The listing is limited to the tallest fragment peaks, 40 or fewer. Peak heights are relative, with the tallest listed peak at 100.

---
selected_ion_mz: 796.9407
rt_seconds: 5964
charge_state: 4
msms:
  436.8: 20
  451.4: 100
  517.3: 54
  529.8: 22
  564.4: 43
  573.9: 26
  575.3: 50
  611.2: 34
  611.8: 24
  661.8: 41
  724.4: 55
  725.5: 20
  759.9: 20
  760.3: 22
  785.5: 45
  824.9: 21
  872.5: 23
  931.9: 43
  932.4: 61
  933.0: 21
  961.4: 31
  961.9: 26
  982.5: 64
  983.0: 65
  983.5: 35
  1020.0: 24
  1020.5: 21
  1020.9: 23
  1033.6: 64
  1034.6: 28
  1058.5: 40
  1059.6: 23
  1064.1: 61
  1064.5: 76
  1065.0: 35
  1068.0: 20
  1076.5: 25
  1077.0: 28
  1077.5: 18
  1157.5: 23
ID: (tmtpro)-VGGGPLSDAYTGDTATTAVLPVLC(cam)LK(tmtpro) (prob. 0.90)
Theoretical neutral mass: 3183.7346 Da | Precursor mass error: -0.3 ppm | Share of listed intensity explained: 63% | Cleavages seen: 12 of 25 | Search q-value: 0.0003 | Precursor neutral mass: 3183.734 Da | Stretches of unproven order: V1-G4, P5-L6, D8-A9, G12-A15, T16-V19, P21-L23
Annotated peaks: 451.4 (y1), 1064.5 (y17^2), 983.0 (y16^2), 1033.6 (y6), 932.4 (y15^2), 724.4 (y3), 517.3 (y6^2), 575.3 (b4), 785.5 (b6), 564.4 (y2), 1058.5 (b9), 1034.6 (y6+i), 1077.0 (b20^2), 573.9 (y7^2), 1020.0 (b19^2), 1059.6 (b9+i), 872.5 (b7), 1157.5 (y19^2), 529.8 (b9^2), 824.9 (b15-H2O^2), 759.9 (y11^2), 436.8 (b7^2), 725.5 (y3+i)

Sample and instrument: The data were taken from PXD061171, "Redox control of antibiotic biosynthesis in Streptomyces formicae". The sample originates from Streptomyces formicae. The sample: material: whole-cell biomass; medium: SFM agar; time: 5 days growth. Proteins were cut into peptides with trypsin. Instrument and fragmentation method: Orbitrap Eclipse, CID. Fragment masses are of low resolution, good to about 0.5 m/z.